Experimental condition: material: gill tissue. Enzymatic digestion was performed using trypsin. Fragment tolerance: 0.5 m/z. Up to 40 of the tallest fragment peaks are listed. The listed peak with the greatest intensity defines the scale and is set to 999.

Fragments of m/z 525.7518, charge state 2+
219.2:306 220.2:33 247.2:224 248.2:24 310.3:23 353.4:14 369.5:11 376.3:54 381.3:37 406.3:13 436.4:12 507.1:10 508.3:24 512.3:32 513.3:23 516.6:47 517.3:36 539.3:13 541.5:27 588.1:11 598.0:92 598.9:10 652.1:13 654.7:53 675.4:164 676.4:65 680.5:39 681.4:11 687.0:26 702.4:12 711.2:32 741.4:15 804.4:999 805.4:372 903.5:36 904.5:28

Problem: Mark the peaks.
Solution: 310.3 [y2 +YK] | 381.3 [y3 +A] | 512.3 [y4 +M] | 675.4 [y5 +Y] | 804.4 [y6 +E] | 903.5 [y7 +V] | 247.2 [b2 +FV] | 376.3 [b3 +E] | 539.3 [b4 +Y] | 741.4 [b6 +MA] | 904.5 [b7 +Y] | 219.2 [a2] | 676.4 [y5 M+1] | 805.4 [y6 M+1]

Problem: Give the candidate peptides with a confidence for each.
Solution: FVEYMAYK - 99%

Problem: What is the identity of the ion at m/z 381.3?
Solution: The peak at m/z 381.3 is the ion y3, which here means the last 3 residues (AYK), charge 1+.

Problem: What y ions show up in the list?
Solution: y2, y3, y4, y5, y6 and y7.